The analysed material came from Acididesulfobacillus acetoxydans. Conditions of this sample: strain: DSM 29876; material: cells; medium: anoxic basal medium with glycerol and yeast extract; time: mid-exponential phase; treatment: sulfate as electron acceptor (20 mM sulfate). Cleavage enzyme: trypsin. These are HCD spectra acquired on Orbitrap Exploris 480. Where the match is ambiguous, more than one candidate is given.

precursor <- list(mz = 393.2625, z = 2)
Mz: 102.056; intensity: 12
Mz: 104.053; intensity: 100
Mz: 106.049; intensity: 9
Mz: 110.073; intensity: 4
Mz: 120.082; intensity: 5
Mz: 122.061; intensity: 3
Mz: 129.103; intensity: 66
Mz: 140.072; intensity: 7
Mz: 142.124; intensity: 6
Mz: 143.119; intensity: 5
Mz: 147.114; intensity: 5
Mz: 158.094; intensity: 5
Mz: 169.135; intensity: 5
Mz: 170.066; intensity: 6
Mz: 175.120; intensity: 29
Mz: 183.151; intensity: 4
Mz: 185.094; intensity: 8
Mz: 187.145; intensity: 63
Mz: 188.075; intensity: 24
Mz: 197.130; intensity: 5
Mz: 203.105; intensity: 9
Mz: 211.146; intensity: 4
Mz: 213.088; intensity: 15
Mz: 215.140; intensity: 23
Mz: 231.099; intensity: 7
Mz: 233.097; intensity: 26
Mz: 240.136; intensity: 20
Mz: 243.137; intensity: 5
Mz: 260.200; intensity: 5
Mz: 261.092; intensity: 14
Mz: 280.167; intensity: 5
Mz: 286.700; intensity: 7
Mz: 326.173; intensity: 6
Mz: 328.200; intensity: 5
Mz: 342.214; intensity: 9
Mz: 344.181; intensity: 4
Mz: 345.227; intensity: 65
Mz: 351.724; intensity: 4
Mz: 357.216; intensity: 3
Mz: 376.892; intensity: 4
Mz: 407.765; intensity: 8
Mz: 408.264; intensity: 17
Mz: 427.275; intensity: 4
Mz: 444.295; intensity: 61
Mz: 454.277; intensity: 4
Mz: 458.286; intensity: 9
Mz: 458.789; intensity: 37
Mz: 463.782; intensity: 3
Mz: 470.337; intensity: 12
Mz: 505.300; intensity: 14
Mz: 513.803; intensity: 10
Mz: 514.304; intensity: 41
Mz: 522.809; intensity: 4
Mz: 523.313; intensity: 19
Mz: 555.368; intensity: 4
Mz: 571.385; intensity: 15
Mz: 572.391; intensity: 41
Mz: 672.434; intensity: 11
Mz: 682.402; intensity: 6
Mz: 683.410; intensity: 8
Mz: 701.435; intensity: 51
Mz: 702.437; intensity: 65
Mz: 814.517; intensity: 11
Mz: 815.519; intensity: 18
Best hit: LTTPLIK
Estimated confidence: 90%
Mods: none
Elemental formula: C37H68N8O10
Mass error: +5.9 ppm
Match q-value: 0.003
Source protein: NADH-quinone oxidoreductase subunit G 2 (DEACI_0614, A0A8S0VWC8)
Taxon: Acididesulfobacillus acetoxydans
Precursor neutral mass: 784.510 Da
Stretches of unproven order: P4-L5
Ions assigned:
129.103: y(1)-H2O
147.114: y(1)
187.145: a(2)
197.130: b(2)-H2O
215.140: b(2)
260.200: y(2)
470.337: y(4)
571.385: y(5)
672.434: y(6)